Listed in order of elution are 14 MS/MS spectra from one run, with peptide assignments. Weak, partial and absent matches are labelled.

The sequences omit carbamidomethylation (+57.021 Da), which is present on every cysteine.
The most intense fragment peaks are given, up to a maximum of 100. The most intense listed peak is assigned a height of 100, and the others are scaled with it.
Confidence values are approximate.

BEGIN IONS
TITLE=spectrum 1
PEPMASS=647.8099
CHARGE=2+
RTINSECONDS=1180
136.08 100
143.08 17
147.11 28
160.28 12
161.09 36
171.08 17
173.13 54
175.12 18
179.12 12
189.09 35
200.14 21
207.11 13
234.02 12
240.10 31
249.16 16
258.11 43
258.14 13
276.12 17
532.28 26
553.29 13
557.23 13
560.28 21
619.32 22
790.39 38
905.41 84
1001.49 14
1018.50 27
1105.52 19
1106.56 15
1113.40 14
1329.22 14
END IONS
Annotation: 147.11 y1 +K; 619.32 y5; 790.39 y7 +GN; 905.41 y8 +D; 1018.50 y9 +I; 1105.52 y10 +S; 189.09 b2 +TS; 276.12 b3 +S; 1001.49 y9-NH3; 171.08 b2-H2O; 258.11 b3-H2O; 161.09 a2
Candidate peptides:
* TSSIDGNMNNIK as its M+1 isotope	very high

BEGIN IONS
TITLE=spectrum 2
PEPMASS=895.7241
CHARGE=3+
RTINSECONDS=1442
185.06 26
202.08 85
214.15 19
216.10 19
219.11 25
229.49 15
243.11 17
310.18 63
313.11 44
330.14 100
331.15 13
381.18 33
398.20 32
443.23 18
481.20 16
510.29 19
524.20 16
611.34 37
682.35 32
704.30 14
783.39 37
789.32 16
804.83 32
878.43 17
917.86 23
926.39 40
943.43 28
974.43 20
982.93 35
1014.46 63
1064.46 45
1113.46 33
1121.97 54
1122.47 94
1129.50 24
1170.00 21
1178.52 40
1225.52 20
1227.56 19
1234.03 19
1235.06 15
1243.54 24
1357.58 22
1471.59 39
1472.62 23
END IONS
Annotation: 310.18 y2 +YK; 510.29 y4 +SL; 611.34 y5 +T; 783.39 y7 +GD; 943.43 y8 +C; 1014.46 y9 +A; 1129.50 y10 +D; 1243.54 y11 +N; 1357.58 y12 +N; 1471.59 y13 +N; 804.83 y14^2+ +H; 926.39 y16^2+ +NE; 982.93 y17^2+ +I; 1064.46 y18^2+ +Y; 1121.97 y19^2+ +D; 1178.52 y20^2+ +L; 202.08 b2 +SN; 330.14 b3 +Q; 443.23 b4 +L; 1225.52 y11-H2O; 917.86 y16-NH3^2+; 974.43 y17-NH3^2+; 1113.46 y19-NH3^2+; 1170.00 y20-NH3^2+; 1234.03 y21-NH3^2+; 185.06 b2-NH3; 313.11 b3-NH3; 704.30 b6-NH3; 243.11 internal NQ; 1122.47 y19^2+ M+1
Candidate peptides:
* SNQLDYINEHNNNDACGDTSLYK	very high

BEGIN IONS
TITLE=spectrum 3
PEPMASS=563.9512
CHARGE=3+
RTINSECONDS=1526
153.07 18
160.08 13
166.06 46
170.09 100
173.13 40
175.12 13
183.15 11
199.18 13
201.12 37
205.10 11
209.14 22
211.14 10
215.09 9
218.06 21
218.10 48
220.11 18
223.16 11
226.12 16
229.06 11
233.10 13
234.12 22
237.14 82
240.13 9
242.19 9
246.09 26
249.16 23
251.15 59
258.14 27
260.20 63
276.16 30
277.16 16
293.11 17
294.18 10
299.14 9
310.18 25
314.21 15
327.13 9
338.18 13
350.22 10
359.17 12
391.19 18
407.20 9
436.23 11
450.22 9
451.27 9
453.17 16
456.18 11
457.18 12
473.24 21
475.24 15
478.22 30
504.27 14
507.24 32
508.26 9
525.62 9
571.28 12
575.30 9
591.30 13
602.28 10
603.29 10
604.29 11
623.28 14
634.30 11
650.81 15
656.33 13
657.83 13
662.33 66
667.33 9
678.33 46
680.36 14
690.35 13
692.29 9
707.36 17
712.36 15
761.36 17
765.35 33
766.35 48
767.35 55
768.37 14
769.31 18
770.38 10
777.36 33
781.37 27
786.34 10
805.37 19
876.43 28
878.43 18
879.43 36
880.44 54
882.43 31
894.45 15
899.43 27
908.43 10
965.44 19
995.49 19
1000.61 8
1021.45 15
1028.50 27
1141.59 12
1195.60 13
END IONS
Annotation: 276.16 y2 +EK; 391.19 y3 +D; 478.22 y4 +S; 591.30 y5 +L; 678.33 y6 +S; 650.81 y11^2+; 707.36 y12^2+ +L; 277.16 b2 +IY; 656.33 b5 +LHE; 899.43 b7 +NE; 450.22 b7^2+; 258.14 y2-H2O; 995.49 b8-NH3; 1195.60 b10-NH3; 249.16 a2
Candidate peptides:
* IYLHENEISLSDEK	very high

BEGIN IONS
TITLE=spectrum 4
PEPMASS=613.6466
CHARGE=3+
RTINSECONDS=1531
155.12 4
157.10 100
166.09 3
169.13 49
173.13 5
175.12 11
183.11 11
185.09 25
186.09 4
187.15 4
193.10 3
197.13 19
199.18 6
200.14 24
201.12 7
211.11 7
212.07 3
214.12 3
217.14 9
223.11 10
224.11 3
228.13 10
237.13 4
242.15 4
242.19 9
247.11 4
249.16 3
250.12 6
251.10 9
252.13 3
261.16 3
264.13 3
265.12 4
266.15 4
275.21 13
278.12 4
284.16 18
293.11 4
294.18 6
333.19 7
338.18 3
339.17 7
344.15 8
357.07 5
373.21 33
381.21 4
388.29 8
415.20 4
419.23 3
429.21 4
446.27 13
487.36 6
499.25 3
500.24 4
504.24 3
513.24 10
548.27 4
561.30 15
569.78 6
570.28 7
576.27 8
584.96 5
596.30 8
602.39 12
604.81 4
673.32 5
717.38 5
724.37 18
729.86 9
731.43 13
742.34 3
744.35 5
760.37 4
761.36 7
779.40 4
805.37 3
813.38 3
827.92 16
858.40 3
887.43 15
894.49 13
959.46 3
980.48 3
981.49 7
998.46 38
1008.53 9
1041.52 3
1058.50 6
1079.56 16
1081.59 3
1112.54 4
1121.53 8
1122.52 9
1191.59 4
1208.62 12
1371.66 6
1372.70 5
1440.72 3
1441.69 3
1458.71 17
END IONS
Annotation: 275.21 y2 +KK; 388.29 y3 +I; 487.36 y4 +V; 602.39 y5 +D; 731.43 y6 +E; 894.49 y7 +Y; 1008.53 y8 +N; 1079.56 y9 +A; 1208.62 y10 +E; 604.81 y10^2+; 1371.66 y11 +Y; 1458.71 y12 +S; 729.86 y12^2+; 779.40 y13^2+ +V; 827.92 y14^2+ +P; 185.09 b2 +SP; 381.21 b4 +PV; 1191.59 y10-NH3; 596.30 y10-NH3^2+; 1440.72 y12-H2O; 1441.69 y12-NH3; 264.13 b3-H2O; 742.34 b7-H2O; 813.38 b8-H2O; 157.10 a2; 266.15 internal PVS-H2O; 284.16 internal PVS; 294.18 internal PPV; 344.15 internal EDV; 576.27 internal PVSYE; 673.32 internal PPVSYE
Candidate peptides:
* SPPVSYEANYEDVIKK	very high

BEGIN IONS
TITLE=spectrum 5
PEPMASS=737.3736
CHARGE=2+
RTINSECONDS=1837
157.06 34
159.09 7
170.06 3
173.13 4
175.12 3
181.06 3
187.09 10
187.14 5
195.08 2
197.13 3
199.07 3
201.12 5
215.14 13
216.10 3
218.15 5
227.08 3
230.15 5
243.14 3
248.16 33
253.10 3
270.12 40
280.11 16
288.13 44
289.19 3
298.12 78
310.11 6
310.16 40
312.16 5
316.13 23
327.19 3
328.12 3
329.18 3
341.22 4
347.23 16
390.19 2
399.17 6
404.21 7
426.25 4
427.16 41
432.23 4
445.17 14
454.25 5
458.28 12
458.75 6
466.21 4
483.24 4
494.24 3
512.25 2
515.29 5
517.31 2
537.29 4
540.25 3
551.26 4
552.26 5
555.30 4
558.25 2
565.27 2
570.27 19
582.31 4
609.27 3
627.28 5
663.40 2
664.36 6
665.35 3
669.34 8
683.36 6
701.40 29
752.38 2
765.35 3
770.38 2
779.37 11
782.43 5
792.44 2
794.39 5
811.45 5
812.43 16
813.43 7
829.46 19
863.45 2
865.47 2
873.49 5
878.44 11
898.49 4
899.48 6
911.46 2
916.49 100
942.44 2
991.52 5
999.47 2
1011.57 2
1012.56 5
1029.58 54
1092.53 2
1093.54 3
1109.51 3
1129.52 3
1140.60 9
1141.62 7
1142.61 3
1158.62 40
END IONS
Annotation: 248.16 y2 +TK; 347.23 y3 +V; 701.40 y4 +K[Biotin]; 829.46 y5 +Q; 916.49 y6 +S; 458.75 y6^2+; 1029.58 y7 +L; 515.29 y7^2+; 1158.62 y8 +E; 316.13 b2 +EW; 445.17 b3 +E; 230.15 y2-H2O; 811.45 y5-H2O; 812.43 y5-NH3; 898.49 y6-H2O; 899.48 y6-NH3; 1011.57 y7-H2O; 1140.60 y8-H2O; 298.12 b2-H2O; 427.16 b3-H2O; 540.25 b4-H2O; 627.28 b5-H2O; 1109.51 b7-H2O; 288.13 a2; 173.13 internal LS-CO; 201.12 internal LS; 215.14 internal EL-CO; 216.10 internal SQ; 243.14 internal EL; 329.18 internal LSQ; 426.25 internal K[Biotin]V-CO; 454.25 internal K[Biotin]V; 483.24 internal QK[Biotin]; 537.29 internal K[Biotin]VT-H2O; 552.26 internal SQK[Biotin]-H2O; 555.30 internal K[Biotin]VT; 570.27 internal SQK[Biotin]; 582.31 internal QK[Biotin]V; 669.34 internal SQK[Biotin]V; 159.09 imm. W
Candidate peptides:
* EWELSQK[Biotin]VTK	high

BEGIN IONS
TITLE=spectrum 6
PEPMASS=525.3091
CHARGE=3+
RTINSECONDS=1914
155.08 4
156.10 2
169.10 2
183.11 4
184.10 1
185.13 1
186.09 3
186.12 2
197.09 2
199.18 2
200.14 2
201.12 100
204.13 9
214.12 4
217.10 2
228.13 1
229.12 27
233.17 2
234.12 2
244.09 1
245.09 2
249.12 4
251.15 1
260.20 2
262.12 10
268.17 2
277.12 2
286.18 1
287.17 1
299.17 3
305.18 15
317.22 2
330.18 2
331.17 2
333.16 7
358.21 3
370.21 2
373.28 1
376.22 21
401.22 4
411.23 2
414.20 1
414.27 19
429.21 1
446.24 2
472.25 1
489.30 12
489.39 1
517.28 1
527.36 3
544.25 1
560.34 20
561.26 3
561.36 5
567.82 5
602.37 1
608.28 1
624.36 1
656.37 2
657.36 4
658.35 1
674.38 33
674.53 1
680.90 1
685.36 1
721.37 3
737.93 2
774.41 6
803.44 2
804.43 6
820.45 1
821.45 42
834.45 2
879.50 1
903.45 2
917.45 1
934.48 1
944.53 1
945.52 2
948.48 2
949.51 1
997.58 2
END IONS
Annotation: 260.20 y2 +IK; 317.22 y3 +G; 414.27 y4 +P; 527.36 y5 +I; 997.58 y9; 567.82 y10^2+ +H; 624.36 y11^2+ +L; 680.90 y12^2+ +L; 737.93 y13^2+ +N; 214.12 b2 +VN; 934.48 b8; 197.09 b2-NH3; 917.45 b8-NH3; 186.12 a2
Candidate peptides:
* VNLLHNENIIPGIK	high

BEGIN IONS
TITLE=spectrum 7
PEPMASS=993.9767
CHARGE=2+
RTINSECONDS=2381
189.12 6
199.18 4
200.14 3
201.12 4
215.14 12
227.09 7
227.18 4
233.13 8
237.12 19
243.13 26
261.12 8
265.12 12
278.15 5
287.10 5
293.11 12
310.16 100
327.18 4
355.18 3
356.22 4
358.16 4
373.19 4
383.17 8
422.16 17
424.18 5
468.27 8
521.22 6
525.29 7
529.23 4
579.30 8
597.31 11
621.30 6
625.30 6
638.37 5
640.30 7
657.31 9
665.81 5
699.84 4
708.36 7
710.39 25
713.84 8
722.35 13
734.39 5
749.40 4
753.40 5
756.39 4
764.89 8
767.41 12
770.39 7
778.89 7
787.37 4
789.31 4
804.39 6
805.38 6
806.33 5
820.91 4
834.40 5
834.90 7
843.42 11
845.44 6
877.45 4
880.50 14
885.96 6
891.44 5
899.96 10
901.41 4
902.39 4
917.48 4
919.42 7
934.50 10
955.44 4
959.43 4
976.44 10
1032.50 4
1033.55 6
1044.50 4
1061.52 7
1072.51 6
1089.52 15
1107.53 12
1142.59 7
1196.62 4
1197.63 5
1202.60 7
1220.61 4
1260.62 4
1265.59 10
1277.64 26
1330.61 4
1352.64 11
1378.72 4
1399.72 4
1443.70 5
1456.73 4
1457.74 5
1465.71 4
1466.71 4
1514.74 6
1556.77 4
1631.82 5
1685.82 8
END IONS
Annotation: 955.44 y7; 1352.64 y11; 1465.71 y12 +I; 293.11 b2 +YE; 422.16 b3 +E; 521.22 b4 +V; 1265.59 b11; 265.12 a2; 1466.71 y12 M+1
Candidate peptides:
* YEEVISPNVFSCDLWK as its M+1 isotope	low

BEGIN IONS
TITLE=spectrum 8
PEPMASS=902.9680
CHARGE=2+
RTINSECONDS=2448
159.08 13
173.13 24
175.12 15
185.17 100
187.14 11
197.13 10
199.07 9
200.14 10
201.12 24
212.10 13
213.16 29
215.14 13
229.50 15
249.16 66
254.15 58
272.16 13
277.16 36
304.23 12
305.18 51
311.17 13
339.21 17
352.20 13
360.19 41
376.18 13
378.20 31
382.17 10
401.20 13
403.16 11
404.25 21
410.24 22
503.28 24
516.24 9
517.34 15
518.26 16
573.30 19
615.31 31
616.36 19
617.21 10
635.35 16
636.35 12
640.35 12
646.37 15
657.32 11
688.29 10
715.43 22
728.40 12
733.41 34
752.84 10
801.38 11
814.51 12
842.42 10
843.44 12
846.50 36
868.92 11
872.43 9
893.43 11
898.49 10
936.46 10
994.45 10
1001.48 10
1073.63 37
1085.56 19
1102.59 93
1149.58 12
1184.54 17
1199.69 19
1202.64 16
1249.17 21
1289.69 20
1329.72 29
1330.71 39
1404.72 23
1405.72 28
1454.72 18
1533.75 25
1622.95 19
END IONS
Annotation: 305.18 y3 +SAK; 404.25 y4 +V; 517.34 y5 +L; 646.37 y6 +E; 733.41 y7 +S; 846.50 y8 +L; 1073.63 y10 +NL; 1202.64 y11 +E; 1289.69 y12 +S; 1404.72 y13 +D; 1533.75 y14 +E; 159.08 b2 +AS; 272.16 b3 +I; 401.20 b4 +E; 516.24 b5 +D; 200.14 y2-H2O; 201.12 y2-NH3; 636.35 y12-H2O^2+; 254.15 b3-H2O; 1405.72 y13 M+1
Candidate peptides:
* ASIEDSENLLSELVSAK	very high

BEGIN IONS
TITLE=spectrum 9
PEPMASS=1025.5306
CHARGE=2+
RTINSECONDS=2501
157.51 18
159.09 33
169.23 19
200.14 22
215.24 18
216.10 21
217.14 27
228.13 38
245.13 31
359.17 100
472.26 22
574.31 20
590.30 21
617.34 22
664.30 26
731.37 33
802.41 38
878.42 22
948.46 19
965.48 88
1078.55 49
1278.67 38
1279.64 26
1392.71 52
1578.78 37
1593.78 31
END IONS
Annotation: 731.37 y7; 802.41 y8 +A; 965.48 y9 +Y; 1078.55 y10 +I; 1278.67 y12 +SL; 1392.71 y13 +N; 1578.78 y14 +W; 245.13 b2 +LM; 359.17 b3 +N; 472.26 b4 +L; 948.46 y9-NH3; 217.14 a2; 200.14 internal NL-CO; 228.13 internal NL; 159.09 imm. W
Candidate peptides:
* LMNLWNSLIYANNN[Deamidated]GAIK	low
* LMNLWNSLIYANN[Deamidated]NGAIK	very low
* LMNLWNSLIYAN[Deamidated]NNGAIK	very low
Same sequence; the site is what is uncertain.

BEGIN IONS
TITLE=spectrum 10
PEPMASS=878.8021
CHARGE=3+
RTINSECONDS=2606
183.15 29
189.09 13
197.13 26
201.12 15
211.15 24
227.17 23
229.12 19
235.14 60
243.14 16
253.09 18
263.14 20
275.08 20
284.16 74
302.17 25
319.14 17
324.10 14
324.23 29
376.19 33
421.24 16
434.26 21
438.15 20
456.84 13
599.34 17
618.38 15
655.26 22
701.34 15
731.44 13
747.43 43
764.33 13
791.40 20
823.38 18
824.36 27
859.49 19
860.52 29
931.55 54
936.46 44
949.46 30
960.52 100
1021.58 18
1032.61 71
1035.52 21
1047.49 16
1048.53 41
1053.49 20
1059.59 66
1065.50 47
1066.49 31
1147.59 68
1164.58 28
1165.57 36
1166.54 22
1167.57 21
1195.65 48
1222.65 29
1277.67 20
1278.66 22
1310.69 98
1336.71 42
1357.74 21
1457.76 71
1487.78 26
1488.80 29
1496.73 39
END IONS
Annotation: 823.38 y8; 936.46 y9 +L; 1065.50 y10 +E; 1164.58 y11 +V; 1277.67 y12 +L; 1487.78 y14 +PI; 791.40 b7; 949.46 b9 +TG; 1048.53 b10 +V; 1147.59 b11 +V; 1357.74 b13 +PI; 1047.49 y10-H2O; 1165.57 y11 M+1; 1488.80 y14 M+1
Candidate peptides:
* SKGEELFTGVVPILVELD[Dehydrated]GDVNGHK	very low
* SKGEELFTGVVPILVELDGD[Dehydrated]VNGHK	very low
Same sequence; the site is what is uncertain.

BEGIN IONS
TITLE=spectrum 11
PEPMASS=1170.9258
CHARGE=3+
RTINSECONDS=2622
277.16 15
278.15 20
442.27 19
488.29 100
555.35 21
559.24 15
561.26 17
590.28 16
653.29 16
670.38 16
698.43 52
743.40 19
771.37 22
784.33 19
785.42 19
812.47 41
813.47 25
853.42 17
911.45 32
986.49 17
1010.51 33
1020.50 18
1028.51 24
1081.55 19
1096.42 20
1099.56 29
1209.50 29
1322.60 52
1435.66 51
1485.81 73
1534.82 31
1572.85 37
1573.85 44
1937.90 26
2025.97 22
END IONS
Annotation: 278.15 y2 +MK; 488.29 y4 +PL; 698.43 y6 +PL; 812.47 y7 +N; 1485.81 y13; 743.40 y13^2+; 1572.85 y14 +S; 1096.42 b9; 1209.50 b10 +I; 1322.60 b11 +L; 1435.66 b12 +L; 1937.90 b17; 561.26 internal PTSQF; 1573.85 y14 M+1
Candidate peptides:
* YTDEGTYHEILLSTSNLSPTSQFINPLPLMK as its M+1 isotope	high

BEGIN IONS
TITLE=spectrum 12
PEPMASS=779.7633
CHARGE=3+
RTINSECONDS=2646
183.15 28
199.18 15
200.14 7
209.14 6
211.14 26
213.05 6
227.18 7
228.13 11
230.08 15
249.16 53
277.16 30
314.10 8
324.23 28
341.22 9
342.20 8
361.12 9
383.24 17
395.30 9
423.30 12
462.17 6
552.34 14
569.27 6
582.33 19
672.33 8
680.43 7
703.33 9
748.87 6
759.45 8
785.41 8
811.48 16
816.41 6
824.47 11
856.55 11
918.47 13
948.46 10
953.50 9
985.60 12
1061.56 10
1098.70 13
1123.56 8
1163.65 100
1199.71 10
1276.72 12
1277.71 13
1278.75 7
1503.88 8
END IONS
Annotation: 383.24 y3 +HVK; 824.47 y7; 953.50 y8 +E; 1163.65 y10 +PL; 582.33 y10^2+; 1276.72 y11 +L; 1503.88 y13 +NL; 277.16 b2 +YL; 948.46 b8; 1061.56 b9 +L; 703.33 b6-H2O; 816.41 b7-H2O; 249.16 a2; 183.15 internal LP-CO; 199.18 internal LI-CO; 200.14 internal IN-CO; 211.14 internal LP; 227.18 internal LI; 228.13 internal IN; 230.08 internal ND; 324.23 internal LLP; 341.22 internal INL; 342.20 internal LID
Candidate peptides:
* YLIDESINLLPLENDLVHVK	high

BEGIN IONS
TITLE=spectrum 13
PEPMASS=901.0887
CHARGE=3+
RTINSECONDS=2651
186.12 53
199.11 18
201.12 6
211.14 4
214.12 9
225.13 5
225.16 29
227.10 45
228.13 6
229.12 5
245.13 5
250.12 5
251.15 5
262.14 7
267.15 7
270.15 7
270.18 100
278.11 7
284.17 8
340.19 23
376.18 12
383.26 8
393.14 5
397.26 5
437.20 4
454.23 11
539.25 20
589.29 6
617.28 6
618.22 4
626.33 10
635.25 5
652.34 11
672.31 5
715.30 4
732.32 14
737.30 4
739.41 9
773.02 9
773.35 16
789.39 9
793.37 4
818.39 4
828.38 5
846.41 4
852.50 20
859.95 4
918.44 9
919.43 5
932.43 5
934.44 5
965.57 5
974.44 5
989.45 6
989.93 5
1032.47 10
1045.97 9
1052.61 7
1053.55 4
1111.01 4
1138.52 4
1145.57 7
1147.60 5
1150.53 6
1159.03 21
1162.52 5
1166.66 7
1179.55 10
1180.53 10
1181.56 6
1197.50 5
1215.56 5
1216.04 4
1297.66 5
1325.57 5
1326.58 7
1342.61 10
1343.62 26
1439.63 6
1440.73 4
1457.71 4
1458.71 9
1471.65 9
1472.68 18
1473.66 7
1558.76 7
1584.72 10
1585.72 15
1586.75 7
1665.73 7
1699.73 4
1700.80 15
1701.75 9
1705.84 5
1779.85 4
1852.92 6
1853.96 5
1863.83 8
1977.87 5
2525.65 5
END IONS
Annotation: 284.17 y2 +HK; 397.26 y3 +L; 626.33 y5 +ND; 739.41 y6 +I; 852.50 y7 +L; 965.57 y8 +I; 1052.61 y9 +S; 1166.66 y10 +N; 1457.71 y12 +CM; 1558.76 y13 +T; 1705.84 y14 +F; 1852.92 y15 +F; 214.12 b2 +NV; 918.44 y15-NH3^2+; 186.12 a2
Candidate peptides:
* NVSDN[Deamidated]GNFFFTCMNSILINDLHK	moderate
* NVSDNGN[Deamidated]FFFTCMNSILINDLHK	very low

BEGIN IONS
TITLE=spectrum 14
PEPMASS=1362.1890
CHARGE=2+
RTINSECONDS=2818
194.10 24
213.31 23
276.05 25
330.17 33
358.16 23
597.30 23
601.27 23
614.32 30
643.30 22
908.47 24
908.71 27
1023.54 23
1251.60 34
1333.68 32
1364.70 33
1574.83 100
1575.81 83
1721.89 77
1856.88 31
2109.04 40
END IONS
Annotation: 1251.60 y10; 1364.70 y11 +I; 1574.83 y13 +PI; 1721.89 y14 +F; 2109.04 y17 +CNI; 330.17 b3 +SEI; 614.32 b6 +ANV; 597.30 b6-NH3
Candidate peptides:
* SEIANVCNIFPIIEVQYEIDLDK as its M+1 isotope	high

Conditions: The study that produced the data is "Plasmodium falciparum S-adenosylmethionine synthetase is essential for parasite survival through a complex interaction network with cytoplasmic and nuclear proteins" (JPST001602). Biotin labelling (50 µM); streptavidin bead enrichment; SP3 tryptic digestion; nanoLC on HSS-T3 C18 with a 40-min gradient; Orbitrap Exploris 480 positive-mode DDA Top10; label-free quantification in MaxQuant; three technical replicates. Recorded for this sample: organism: Plasmodium falciparum; strain: NF54; extract: streptavidin pull-down of biotinylated proteins; method: nanoLC-MS/MS Orbitrap Exploris 480 DDA positive mode. The peptides come from proteins digested with trypsin. The technique used to fragment the peptides was HCD.